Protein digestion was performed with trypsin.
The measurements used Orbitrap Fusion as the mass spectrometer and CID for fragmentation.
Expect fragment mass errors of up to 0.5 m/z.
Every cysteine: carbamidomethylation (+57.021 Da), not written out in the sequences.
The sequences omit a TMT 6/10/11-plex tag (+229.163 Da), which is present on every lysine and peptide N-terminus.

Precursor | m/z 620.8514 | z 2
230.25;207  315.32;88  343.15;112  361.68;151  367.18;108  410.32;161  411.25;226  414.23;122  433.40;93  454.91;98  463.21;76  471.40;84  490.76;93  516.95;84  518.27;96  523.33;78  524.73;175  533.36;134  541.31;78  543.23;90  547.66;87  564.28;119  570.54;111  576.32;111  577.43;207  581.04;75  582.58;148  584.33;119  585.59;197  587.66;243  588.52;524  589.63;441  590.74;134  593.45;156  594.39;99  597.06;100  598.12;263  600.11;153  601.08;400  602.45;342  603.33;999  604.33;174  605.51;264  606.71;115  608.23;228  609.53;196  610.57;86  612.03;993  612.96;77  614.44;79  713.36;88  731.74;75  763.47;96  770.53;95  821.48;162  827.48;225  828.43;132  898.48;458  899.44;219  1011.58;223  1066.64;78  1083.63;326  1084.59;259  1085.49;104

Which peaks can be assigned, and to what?
576.32 [y(6)]; 713.36 [y(7) +H]; 770.53 [y(8) +G]; 827.48 [y(9) +G]; 898.48 [y(10) +A]; 343.15 [b(1) +L]; 414.23 [b(2) +A]; 471.40 [b(3) +G]; 821.48 [b(7)]; 1066.64 [b(10) +SAS]; 315.32 [a(1)]; 612.03 [prec-H2O++]; 828.43 [y(9) 13C]; 899.44 [y(10) 13C]

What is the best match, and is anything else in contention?
1) LAGGHGVSASR (very high, 99%)

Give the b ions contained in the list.
b1, b2, b3, b7 and b10.

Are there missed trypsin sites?
No.